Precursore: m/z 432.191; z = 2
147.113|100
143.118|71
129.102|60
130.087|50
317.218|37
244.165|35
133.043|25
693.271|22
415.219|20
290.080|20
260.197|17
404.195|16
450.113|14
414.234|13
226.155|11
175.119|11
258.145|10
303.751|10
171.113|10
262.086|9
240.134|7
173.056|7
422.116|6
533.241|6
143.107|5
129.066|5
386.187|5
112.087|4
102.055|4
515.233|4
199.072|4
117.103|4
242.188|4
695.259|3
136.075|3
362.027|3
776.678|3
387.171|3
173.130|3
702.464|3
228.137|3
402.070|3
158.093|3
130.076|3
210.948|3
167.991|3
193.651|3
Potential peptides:
  AVC(cam)EC(cam)PK - 0.99
Molecular formula: C34H58N10O12S2; Explained intensity: 70%; Bonds covered: 5 of 6; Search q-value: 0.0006; Protein: Asperous, isoform A (aspr, Q9W5X1); Measured neutral mass: 862.367 Da
Peak annotations: y1 at 147.113, a2 at 143.118, y1-H2O at 129.102, y1-NH3 at 130.087, y2 at 244.165, immonium C(cam) at 133.043, y5 at 693.271, int(C(cam)E) at 290.080, y3 at 404.195, int(C(cam)EC(cam)) at 450.113, y2-H2O at 226.155, b2 at 171.113, int(C(cam)E-CO) at 262.086, y4 at 533.241, y3-H2O at 386.187, immonium E at 102.055, y4-H2O at 515.233, y3-NH3 at 387.171

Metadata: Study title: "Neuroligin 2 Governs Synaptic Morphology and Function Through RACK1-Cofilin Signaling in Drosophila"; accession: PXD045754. Species: Drosophila melanogaster. Sample conditions: extract: affinity pull-down. Protease for the digest: trypsin. The measurements used Q Exactive as the mass spectrometer and HCD for fragmentation.